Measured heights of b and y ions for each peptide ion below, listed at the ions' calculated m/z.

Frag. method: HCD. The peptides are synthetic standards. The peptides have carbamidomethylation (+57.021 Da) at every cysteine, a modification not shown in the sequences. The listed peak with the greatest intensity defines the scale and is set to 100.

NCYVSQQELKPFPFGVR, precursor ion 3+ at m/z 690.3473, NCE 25
175.119 / 2 [y1]
275.081 / 50 [b2]
410.229 / 4 [y7²⁺]
438.144 / 25 [b3]
474.277 / 5 [y8²⁺]
530.819 / 1 [y9²⁺]
537.213 / 7 [b4]
575.330 / 7 [y5]
595.340 / 3 [y10²⁺]
659.369 / 6 [y11²⁺]
722.398 / 1 [y6]
723.399 / 8 [y12²⁺]
766.915 / 79 [y13²⁺]
816.449 / 69 [y14²⁺]
819.451 / 27 [y7]
897.981 / 100 [y15²⁺]
947.546 / 3 [y8]
977.996 / 3 [y16²⁺]
1060.630 / 2 [y9]
1122.488 / 1 [b9]

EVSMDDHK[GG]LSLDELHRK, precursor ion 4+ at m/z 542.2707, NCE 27
147.113 / 4 [y1]
220.640 / 2 [y3²⁺]
228.138 / 2 [y5³⁺]
229.118 / 6 [b2]
277.182 / 9 [y4²⁺]
303.214 / 2 [y2]
316.150 / 1 [b3]
341.703 / 7 [y5²⁺]
399.217 / 2 [y6²⁺]
440.273 / 8 [y3]
451.593 / 2 [y10³⁺]
455.759 / 2 [y7²⁺]
457.219 / 1 [b11³⁺]
497.279 / 6 [y11³⁺]
499.275 / 8 [y8²⁺]
535.622 / 12 [y12³⁺]
553.357 / 6 [y4]
555.817 / 7 [y9²⁺]
573.964 / 46 [y13³⁺]
617.644 / 27 [y14³⁺]
628.782 / 1 [b10²⁺]
646.655 / 100 [y15³⁺]
673.990 / 2 [b16³⁺]
676.886 / 4 [y10²⁺]
679.678 / 4 [y16³⁺]
682.399 / 4 [y5]
745.415 / 3 [y11²⁺]
797.426 / 5 [y6]
802.929 / 2 [y12²⁺]
860.442 / 8 [y13²⁺]
910.510 / 2 [y7]
997.543 / 2 [y8]

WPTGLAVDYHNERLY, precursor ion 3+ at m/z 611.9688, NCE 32
182.081 / 22 [y1]
284.139 / 17 [b2]
295.165 / 3 [y2]
385.187 / 11 [b3]
416.209 / 47 [y6²⁺]
442.208 / 1 [b4]
451.266 / 13 [y3]
497.741 / 100 [y7²⁺]
555.254 / 21 [y8²⁺]
580.309 / 18 [y4]
604.788 / 30 [y9²⁺]
626.330 / 3 [b6]
640.307 / 58 [y10²⁺]
694.352 / 65 [y5]
696.849 / 23 [y11²⁺]
725.360 / 76 [y12²⁺]
775.884 / 58 [y13²⁺]
824.410 / 80 [y14²⁺]
831.411 / 35 [y6]
840.425 / 11 [b8]
994.474 / 23 [y7]
1003.488 / 1 [b9]
1109.501 / 39 [y8]
1208.569 / 18 [y9]
1279.607 / 16 [y10]
1392.691 / 2 [y11]
1449.712 / 3 [y12]

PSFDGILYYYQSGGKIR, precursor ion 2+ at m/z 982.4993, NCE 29
175.119 / 16 [y1]
185.092 / 11 [b2]
332.160 / 5 [b3]
447.187 / 37 [b4]
504.209 / 16 [b5]
530.341 / 5 [y5]
617.293 / 26 [b6]
617.373 / 5 [y6]
730.377 / 16 [b7]
745.432 / 16 [y7]
759.409 / 16 [y13²⁺]
890.457 / 11 [y15²⁺]
893.440 / 11 [b8]
908.495 / 37 [y8]
933.973 / 16 [y16²⁺]
1071.558 / 63 [y9]
1234.621 / 95 [y10]
1347.706 / 100 [y11]
1460.790 / 11 [y12]
1517.811 / 21 [y13]
1632.838 / 16 [y14]

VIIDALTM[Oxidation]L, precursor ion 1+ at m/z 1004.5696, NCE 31
213.160 / 42 [b2]
279.137 / 44 [y2]
380.185 / 69 [y3]
441.271 / 29 [b4]
493.269 / 14 [y4]
512.308 / 100 [b5]
625.392 / 20 [b6]
726.440 / 17 [b7]